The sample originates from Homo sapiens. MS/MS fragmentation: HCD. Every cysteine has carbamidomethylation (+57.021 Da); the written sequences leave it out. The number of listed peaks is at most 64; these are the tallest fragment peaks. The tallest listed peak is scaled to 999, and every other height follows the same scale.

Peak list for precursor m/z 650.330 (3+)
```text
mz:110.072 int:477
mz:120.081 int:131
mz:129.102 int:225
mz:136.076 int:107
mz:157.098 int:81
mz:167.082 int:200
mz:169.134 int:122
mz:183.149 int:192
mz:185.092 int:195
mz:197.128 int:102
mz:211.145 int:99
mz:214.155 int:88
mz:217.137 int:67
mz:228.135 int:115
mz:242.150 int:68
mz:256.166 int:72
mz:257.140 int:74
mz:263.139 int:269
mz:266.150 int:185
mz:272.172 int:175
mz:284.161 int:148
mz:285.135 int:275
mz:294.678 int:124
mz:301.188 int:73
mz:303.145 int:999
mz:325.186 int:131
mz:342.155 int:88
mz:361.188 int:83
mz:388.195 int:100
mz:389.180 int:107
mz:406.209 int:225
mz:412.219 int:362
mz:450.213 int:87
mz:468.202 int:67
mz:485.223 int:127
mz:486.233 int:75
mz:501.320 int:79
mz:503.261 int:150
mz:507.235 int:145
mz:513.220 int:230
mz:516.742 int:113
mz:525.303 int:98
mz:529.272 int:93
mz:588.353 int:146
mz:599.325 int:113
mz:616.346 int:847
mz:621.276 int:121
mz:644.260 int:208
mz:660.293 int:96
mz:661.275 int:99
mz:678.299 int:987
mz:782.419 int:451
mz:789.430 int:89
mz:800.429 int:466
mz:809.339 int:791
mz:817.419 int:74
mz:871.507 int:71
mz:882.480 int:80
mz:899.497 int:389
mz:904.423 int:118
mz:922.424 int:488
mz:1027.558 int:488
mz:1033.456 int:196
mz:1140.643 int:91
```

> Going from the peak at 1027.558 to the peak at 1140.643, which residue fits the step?
The step is 113.085; leucine or isoleucine (L/I) has residue mass 113.084 and matches it.

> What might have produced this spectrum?
KYNPIPSVQLMGNGFHF
Estimated confidence: confident, 99%

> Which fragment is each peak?
110.072 H immonium, 120.081 F immonium, 136.076 Y immonium, 157.098 PS-CO internal, 167.082 PS-H2O internal, 183.149 PI-CO internal, 185.092 PS internal, 211.145 PI internal, 214.155 QL-CO internal, 228.135 VQ internal, 242.150 QL internal, 266.150 PSV-H2O internal, 284.161 PSV internal, 285.135 y2-H2O, 303.145 y2, 325.186 NPI internal, 342.155 GFH internal, 388.195 b3-H2O, 389.180 b3-NH3, 406.209 b3, 412.219 PSVQ internal, 450.213 y3, 486.233 b4-NH3, 503.261 b4, 507.235 y4, 525.303 PSVQL internal, 588.353 a5, 616.346 b5, 621.276 y5, 661.275 y6-NH3, 678.299 y6, 782.419 b7-H2O, 800.429 b7, 809.339 y7, 871.507 a8, 882.480 b8-NH3, 899.497 b8, 922.424 y8, 1027.558 b9, 1033.456 y9-NH3, 1140.643 b10

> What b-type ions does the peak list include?
b3, b4, b5, b7, b8, b9 and b10.